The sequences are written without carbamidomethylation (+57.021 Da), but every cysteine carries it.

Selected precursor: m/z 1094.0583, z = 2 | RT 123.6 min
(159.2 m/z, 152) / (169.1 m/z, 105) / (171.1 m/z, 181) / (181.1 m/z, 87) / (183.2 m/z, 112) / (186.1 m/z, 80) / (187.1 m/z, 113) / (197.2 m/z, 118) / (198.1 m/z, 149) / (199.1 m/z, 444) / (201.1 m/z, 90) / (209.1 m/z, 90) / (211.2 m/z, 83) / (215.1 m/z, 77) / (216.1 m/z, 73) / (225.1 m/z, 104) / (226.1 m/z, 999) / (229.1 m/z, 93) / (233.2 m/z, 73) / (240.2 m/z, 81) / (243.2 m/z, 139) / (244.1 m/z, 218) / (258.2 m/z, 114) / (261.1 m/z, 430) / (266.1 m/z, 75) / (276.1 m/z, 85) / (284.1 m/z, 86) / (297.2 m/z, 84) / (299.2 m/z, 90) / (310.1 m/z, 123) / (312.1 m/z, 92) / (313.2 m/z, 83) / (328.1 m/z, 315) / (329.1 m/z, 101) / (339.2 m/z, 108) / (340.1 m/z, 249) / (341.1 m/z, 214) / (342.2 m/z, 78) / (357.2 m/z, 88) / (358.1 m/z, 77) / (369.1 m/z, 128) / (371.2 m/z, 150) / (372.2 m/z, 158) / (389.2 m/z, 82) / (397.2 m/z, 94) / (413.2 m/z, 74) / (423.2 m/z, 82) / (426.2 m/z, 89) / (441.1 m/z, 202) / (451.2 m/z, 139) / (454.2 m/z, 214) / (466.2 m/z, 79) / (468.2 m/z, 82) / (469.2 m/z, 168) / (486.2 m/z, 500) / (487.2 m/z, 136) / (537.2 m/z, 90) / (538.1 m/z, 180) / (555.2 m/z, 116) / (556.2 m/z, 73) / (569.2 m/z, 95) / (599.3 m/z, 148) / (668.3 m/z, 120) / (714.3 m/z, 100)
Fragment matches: Imm-W at 159.2; a_2 at 171.1; b_2-H2O at 181.1; b_2 at 199.1; y_2-NH3 at 244.1; y_2 at 261.1; b_3-H2O at 310.1; b_3 at 328.1; y_3-H2O at 371.2; y_3-NH3 at 372.2; y_3 at 389.2; a_4 at 413.2; b_4-H2O at 423.2; b_4 at 441.1; y_4-H2O at 468.2; y_4-NH3 at 469.2; y_4 at 486.2; y_4 13C at 487.2; b_5-H2O at 537.2; b_5-NH3 at 538.1; b_5 at 555.2; y_5 at 599.3; b_6 at 668.3; y_6 at 714.3
Peptide call: TPELNLFKESWQDLPQNK
Probability correct: 99%
Mass error: +0.6 ppm
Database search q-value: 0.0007
Source protein: Glucose-6-phosphate 1-dehydrogenase (zwf, Q8XCJ6)
Protein positions: 354-371
Organism: Escherichia coli
Order not fixed by the main ion series: T1-P2, F7-Q12, N17-K18

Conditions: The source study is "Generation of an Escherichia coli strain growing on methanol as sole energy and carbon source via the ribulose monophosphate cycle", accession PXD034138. The specimen is from Escherichia coli. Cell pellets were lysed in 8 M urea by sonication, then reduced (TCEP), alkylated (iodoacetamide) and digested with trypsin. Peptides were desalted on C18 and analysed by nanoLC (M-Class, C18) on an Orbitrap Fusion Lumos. Experimental condition: material: cells. The proteins underwent trypsin digestion. Measured on Orbitrap Fusion Lumos. Fragment m/z values are accurate only to about 0.5.